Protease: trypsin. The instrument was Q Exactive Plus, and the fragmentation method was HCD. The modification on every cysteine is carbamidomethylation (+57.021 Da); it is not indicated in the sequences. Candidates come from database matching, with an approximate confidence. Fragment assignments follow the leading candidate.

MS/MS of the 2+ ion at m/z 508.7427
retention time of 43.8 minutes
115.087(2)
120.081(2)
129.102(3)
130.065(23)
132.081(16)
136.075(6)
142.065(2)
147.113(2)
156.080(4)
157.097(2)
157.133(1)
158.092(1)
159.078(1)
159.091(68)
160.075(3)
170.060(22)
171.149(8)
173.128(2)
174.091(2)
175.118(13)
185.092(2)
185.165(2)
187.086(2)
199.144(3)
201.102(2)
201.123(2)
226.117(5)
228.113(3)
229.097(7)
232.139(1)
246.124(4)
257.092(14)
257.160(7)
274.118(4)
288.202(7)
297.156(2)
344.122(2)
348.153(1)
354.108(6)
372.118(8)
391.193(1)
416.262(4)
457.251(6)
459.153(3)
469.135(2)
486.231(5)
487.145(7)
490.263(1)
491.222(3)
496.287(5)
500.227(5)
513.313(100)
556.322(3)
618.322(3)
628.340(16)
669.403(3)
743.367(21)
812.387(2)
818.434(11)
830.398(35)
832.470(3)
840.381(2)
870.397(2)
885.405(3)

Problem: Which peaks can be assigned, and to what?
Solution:
ion	m/z
y1	175.118
y2	288.202
y3	416.262
y4	513.313
y4 2+	257.160
y5	628.340
y6	743.367
y7	830.398
b2	274.118
y1-NH3	158.092
y4-NH3	496.287
y7-H2O	812.387
a2	246.124
parent-NH3 2+	500.227
PQ internal	226.117
W immonium	159.091

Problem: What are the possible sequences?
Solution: WSDDPQLR - high